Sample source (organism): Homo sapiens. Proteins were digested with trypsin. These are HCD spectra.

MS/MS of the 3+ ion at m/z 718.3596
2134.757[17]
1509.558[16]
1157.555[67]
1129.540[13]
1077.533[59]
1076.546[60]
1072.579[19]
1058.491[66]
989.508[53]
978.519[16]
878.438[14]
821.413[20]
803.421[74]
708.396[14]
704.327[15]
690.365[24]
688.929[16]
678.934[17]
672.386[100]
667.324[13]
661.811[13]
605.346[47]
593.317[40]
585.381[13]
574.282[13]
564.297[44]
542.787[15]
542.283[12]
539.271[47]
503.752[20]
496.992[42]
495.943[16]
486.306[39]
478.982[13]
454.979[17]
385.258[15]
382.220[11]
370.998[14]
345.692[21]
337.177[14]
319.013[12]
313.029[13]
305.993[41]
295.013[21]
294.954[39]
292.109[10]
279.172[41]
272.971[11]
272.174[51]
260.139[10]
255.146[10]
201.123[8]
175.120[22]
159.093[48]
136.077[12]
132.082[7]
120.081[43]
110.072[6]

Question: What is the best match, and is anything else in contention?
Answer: RPQGPGPMGQASWMWTLPR [almost certain]

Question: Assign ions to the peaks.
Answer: immonium W = 159.093; y1 = 175.120; y2-NH3 = 255.146; b5-NH3(2+) = 260.139; y2 = 272.174; b7-NH3(2+) = 337.177; b7(2+) = 345.692; b3 = 382.220; y3 = 385.258; y4 = 486.306; b10(2+) = 503.752; b11(2+) = 539.271; b6 = 593.317; y5 = 672.386; b7 = 690.365; y6 = 803.421; b8 = 821.413; b9 = 878.438; y7 = 989.508; y8 = 1076.546; b11 = 1077.533